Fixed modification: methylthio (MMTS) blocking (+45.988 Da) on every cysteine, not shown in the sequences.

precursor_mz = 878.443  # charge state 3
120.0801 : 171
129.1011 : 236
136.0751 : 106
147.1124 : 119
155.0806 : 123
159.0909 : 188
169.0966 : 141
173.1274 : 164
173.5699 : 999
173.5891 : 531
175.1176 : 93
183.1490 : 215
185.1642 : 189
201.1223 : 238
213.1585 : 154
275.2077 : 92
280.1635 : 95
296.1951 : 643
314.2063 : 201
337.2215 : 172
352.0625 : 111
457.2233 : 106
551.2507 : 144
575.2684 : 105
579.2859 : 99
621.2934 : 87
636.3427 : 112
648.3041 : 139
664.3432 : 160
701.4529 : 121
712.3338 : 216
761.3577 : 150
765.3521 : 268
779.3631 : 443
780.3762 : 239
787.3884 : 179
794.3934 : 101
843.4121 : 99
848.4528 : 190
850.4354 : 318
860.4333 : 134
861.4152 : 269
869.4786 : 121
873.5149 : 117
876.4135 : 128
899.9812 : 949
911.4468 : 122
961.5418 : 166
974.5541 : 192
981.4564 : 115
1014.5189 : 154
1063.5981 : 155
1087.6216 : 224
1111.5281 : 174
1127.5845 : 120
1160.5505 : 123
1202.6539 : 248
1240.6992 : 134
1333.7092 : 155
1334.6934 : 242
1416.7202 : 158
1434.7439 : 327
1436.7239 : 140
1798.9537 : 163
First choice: LSLVCDSAPGPITMDLTGDLEALKK
Reliability: secure, 99%
Also possible: none
Calculated monoisotopic mass: 2632.3162 Da
Explained intensity: 34%
Bonds covered: 11 of 24
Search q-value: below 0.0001
From protein: Rho GDP-dissociation inhibitor 2 (Arhgdib, Q61599)
Position in protein: 71-95
Protein's organism: Mus musculus
Precursor neutral mass: 2632.307 Da
Order taken from the database: L1-S2, V4-A8, P9-I12, T17-D19, L20-L23
Peak assignments:
m/z 129.10: y1-H2O
m/z 147.11: y1
m/z 173.13: a2
m/z 201.12: b2
m/z 275.21: y2
m/z 296.20: b3-H2O
m/z 314.21: b3
m/z 352.06: int CDS
m/z 701.45: y6
m/z 899.98: y17++
m/z 974.55: y9
m/z 1087.62: y10
m/z 1160.55: y22++
m/z 1202.65: y11
m/z 1333.71: y12
m/z 1416.72: y13-H2O
m/z 1434.74: y13
m/z 1798.95: y17

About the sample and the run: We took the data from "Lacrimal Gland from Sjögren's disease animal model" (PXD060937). Biological source: Mus musculus. The sample: material: lacrimal gland; strain: NOR/LtJ (NOD-derived); health: Sjögren's disease model (dry eye); time: 38 weeks of age; extract: urea lysate, S-Trap tryptic digest. The sample was digested using trypsin. Note that the data were acquired on Orbitrap Fusion ETD with HCD fragmentation.